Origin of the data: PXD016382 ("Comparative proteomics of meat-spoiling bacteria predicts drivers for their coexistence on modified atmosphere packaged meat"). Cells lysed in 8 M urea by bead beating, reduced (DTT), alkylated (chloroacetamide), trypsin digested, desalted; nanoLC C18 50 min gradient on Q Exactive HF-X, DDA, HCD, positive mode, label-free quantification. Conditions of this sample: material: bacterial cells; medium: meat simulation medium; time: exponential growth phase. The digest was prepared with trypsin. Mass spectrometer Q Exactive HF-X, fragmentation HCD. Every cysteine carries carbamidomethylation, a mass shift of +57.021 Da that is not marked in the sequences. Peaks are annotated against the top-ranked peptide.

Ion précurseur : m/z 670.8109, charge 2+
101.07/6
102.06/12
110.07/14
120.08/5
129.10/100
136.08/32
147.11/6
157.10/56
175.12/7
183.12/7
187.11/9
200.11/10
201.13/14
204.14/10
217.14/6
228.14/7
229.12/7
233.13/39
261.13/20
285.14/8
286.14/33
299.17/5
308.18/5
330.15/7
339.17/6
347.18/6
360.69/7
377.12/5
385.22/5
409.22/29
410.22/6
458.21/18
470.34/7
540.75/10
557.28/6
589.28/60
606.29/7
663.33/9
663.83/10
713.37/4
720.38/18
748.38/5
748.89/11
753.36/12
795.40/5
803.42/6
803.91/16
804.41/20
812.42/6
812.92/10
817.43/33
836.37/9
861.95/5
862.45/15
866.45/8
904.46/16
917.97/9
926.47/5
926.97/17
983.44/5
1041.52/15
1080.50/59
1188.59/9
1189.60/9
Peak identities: 147.11: y1, 204.14: y2, 836.37: y8, 983.44: y9, 1080.50: y10, 540.75: y10^2, 589.28: y11^2, 261.13: b2, 129.10: y1-18, 187.11: y2-17, 233.13: a2, 102.06: imm(E), 120.08: imm(F), 136.08: imm(Y)
Proposed peptide: YPPFSATEEDGK
Estimated probability: 99%
Modified residues: none
Elemental formula: C60H85N13O22
Calculated mass: 1339.5932 Da
Observed mass: 1339.607 Da
Looks chimeric with: GVEVQAVHFHSPPYTSPR, 3+, precursor 670.02. Ions: 157.10: b2, 175.12: y1, 286.14: b3, 385.22: b4, 720.38: y6, 817.43: y7, 904.46: y8, 1041.52: y9, 1188.59: y10